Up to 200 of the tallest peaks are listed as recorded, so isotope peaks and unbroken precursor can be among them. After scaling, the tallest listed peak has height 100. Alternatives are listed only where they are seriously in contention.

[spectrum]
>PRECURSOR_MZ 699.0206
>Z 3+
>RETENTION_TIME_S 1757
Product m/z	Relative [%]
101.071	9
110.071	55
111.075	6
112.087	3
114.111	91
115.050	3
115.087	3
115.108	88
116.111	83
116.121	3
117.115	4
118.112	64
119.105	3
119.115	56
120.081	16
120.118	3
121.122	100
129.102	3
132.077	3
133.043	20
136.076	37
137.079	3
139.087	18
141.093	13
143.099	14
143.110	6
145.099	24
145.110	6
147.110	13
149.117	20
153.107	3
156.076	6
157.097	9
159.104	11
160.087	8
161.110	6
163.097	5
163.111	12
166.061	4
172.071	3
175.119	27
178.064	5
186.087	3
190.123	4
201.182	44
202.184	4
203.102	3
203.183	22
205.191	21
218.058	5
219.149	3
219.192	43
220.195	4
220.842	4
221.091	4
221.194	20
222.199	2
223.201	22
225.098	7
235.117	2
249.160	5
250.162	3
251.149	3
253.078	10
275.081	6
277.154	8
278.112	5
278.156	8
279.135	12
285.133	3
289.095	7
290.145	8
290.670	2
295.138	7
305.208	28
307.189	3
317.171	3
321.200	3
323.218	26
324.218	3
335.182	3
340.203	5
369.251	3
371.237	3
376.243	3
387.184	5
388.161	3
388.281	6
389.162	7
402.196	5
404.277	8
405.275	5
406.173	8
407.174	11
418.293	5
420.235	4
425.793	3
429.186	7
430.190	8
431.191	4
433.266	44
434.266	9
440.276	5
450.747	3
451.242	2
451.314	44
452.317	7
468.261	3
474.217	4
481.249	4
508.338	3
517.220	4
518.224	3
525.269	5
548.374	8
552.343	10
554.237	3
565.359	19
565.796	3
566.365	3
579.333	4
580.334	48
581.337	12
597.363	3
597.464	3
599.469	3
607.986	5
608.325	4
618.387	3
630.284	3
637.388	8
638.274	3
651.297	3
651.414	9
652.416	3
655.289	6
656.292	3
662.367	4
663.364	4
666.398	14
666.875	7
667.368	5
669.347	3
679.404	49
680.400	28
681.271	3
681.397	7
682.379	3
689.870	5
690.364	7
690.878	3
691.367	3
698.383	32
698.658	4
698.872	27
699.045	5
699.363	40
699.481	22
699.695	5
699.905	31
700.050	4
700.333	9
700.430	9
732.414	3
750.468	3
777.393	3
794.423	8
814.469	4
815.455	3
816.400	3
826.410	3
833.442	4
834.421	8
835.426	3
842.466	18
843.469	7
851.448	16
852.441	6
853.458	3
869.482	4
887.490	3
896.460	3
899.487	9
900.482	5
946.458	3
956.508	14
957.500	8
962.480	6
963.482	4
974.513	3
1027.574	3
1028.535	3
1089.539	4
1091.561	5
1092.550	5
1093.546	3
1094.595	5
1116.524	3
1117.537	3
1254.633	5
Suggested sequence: (+304.21)-QFVYGGC(+57.02)QGNDNK(+304.21) (99%)
PTMs: an iTRAQ 8-plex tag on the N-terminus, carbamidomethylation on C7 and an iTRAQ 8-plex tag on K13; Monoisotopic mass: 2094.0414 Da; Precursor mass error: -0.7 ppm; Share of listed intensity explained: 45%
Ions assigned: reporter ion (121.122), reporter ion (114.111), reporter ion (115.108), reporter ion (116.111), reporter ion (118.112), reporter ion (119.115), b3 (679.404), b2 (580.334), b1 (433.266), y1 (451.314), immonium Y (136.076), tag ion (305.208), immonium C(cam) (133.043), y2 (565.359), b4 (842.466), y5 (851.448), b6 (956.508), b2 isotope (581.337), a2 (552.343), immonium Q (101.071), b5 (899.487), a3 (651.414), b1 isotope (434.266), y4 (794.423), y5-NH3 (834.421), b4 isotope (843.469), y1 isotope (452.317), internal GGC(+57.02) (275.081), y6-NH3 (962.480), internal YGG (278.112), a1 (405.275), a4 (814.469), y3-H2O (662.367), y6-NH3 isotope (963.482), y6-H2O++ (481.249), reporter ion (117.115), y5-H2O (833.442), reporter ion (116.121), reporter ion (120.118), immonium Y isotope (137.079), y2 isotope (566.365), a3 isotope (652.416), y4-NH3 (777.393), reporter ion (119.105), y5-NH3 isotope (835.426)

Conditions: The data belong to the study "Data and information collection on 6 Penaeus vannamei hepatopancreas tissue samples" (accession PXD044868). Species of origin: Penaeus vannamei. Protein digestion was performed with trypsin. Data were collected on Q Exactive HF.